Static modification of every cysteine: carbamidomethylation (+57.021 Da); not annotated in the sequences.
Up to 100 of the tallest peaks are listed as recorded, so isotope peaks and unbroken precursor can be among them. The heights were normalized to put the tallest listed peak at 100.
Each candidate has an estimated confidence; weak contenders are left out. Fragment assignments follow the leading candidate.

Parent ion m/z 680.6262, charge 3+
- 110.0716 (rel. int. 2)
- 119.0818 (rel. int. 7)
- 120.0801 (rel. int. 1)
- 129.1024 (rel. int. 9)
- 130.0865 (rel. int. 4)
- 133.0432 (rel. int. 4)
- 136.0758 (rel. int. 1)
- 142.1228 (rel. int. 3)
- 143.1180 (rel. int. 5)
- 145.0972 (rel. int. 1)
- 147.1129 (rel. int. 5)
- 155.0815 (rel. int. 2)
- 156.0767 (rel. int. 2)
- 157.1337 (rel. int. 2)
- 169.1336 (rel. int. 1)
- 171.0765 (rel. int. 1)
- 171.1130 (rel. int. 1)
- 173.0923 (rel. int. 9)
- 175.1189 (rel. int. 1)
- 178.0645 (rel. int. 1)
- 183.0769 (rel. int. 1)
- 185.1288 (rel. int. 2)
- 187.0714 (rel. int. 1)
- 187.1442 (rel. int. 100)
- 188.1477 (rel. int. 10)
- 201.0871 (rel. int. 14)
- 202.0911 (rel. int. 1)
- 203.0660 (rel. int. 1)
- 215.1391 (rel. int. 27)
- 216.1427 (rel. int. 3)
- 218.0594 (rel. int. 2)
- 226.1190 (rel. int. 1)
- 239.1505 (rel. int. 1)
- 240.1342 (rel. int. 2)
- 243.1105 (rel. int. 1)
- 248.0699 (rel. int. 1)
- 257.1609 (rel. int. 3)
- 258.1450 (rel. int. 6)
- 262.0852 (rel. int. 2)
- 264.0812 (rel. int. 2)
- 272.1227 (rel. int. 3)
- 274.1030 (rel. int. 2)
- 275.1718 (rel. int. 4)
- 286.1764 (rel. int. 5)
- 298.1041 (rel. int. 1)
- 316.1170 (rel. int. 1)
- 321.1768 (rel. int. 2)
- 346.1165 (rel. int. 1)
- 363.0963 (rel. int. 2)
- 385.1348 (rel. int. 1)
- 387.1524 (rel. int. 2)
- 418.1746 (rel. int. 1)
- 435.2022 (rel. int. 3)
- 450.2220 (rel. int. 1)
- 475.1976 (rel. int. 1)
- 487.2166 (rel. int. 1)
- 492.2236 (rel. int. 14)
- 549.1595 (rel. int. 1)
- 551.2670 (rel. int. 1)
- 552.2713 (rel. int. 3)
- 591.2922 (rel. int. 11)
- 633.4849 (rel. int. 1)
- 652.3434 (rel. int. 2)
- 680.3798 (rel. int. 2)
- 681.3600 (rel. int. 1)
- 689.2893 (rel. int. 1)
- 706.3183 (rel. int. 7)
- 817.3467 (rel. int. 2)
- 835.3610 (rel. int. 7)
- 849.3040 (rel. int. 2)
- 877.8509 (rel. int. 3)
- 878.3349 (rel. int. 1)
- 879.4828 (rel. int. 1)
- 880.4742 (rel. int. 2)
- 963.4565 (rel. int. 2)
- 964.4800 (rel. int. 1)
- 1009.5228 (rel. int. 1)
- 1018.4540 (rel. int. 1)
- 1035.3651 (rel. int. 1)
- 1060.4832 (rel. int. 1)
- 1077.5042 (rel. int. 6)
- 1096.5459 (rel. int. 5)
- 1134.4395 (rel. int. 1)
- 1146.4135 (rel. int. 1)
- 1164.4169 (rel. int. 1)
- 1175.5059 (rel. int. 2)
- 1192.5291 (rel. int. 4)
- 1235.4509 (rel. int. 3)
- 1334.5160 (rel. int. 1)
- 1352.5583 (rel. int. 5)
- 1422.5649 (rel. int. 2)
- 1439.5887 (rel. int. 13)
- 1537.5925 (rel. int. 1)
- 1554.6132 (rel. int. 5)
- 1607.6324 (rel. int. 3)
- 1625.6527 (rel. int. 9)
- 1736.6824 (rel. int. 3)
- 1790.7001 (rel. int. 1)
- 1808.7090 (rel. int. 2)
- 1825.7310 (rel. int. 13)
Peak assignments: 129.1024 y1-H2O | 130.0865 y1-NH3 | 133.0432 imm. C(cam) | 147.1129 y1 | 157.1337 LA-CO internal | 173.0923 AE-CO internal | 183.0769 AE-H2O internal | 185.1288 LA internal | 187.0714 AD internal | 187.1442 a2 | 188.1477 a2 iso1 | 201.0871 AE internal | 202.0911 AE internal iso1 | 203.0660 DS internal | 215.1391 b2 | 216.1427 b2 iso1 | 218.0594 GC internal | 248.0699 SC internal | 257.1609 y2-H2O | 258.1450 y2-NH3 | 272.1227 AEA internal | 274.1030 ADS internal | 275.1718 y2 | 286.1764 b3 | 346.1165 GCQ internal | 363.0963 DSC internal | 387.1524 AEAD internal | 418.1746 y3-NH3 | 435.2022 y3 | 475.1976 y4-NH3 | 487.2166 DNKE internal | 492.2236 y4 | 591.2922 y5 | 689.2893 y6-NH3 | 706.3183 y6 | 817.3467 y7-H2O | 835.3610 y7 | 877.8509 y15(2+) | 963.4565 y8 | 1077.5042 y9 | 1175.5059 y10-NH3 | 1192.5291 y10 | 1352.5583 y11 | 1422.5649 y12-NH3 | 1439.5887 y12 | 1537.5925 y13-NH3 | 1554.6132 y13 | 1607.6324 y14-H2O | 1625.6527 y14 | 1736.6824 y15-H2O | 1808.7090 y16-NH3 | 1825.7310 y16
Candidate peptides:
- TLAEADSCDNKEDVGCQK (99%)
Modifications: only the fixed ones
Theoretical neutral mass: 2038.8572 Da
Share of listed intensity explained: 81%
Bonds covered: 16 of 17
From protein: SFRICE_003272 (SFRICE_003272, A0A2H1WIT8)
Position in protein: 318-335
Protein's organism: Spodoptera frugiperda
Residues the ladder does not order: T1-L2

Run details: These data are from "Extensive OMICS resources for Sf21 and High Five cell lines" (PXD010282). Organisms in this study: Spodoptera frugiperda and Trichoplusia ni. Recorded for this sample: strain: Sf21; material: cells; extract: tryptic peptides, high pH reversed-phase prefractionated; method: MaxQuant Andromeda peak list, HCD FTMS. Cleavage enzyme: trypsin. Where isotope peaks gave a fragment's charge, it was converted to its singly charged m/z.